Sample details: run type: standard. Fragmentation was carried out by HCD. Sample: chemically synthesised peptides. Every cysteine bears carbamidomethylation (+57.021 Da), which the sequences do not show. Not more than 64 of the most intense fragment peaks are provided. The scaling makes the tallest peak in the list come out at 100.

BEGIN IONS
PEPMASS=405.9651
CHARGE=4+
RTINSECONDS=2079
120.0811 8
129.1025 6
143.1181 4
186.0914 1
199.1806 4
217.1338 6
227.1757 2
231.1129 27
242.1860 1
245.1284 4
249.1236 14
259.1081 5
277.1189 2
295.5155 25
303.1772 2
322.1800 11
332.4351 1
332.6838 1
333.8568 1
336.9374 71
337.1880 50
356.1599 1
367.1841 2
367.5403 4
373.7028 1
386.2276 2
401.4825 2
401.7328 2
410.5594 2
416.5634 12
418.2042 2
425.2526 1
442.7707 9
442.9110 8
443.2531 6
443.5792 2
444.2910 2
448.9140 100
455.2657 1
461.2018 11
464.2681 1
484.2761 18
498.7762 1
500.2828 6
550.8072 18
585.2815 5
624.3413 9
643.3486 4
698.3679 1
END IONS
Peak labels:
448.9140,y12^3
336.9374,y12^4
337.1880,y12^4 isotope
295.5155,y8^3
550.8072,y10^2
249.1236,a2
416.5634,y11^3
322.1800,y6^2
461.2018,int(PFTD)
624.3413,y11^2
442.7707,y8^2
120.0811,F immonium
217.1338,int(FP-28)
500.2828,y9^2
259.1081,b2-18
367.5403,y10^3
245.1284,int(FP)
643.3486,y6
277.1189,b2
303.1772,y3
386.2276,y7^2
418.2042,y4
356.1599,b3-18
333.8568,y9^3
373.7028,y13^4
242.1860,int(LK)
Proposed sequence: EFPFTDLKPKDAGR
Est. probability: 99%
Modifications: none; Molecular formula: C74H113N19O22; Precursor mass error: +0.3 ppm; Explained intensity: 79%; Backbone bonds with an ion: 10 of 13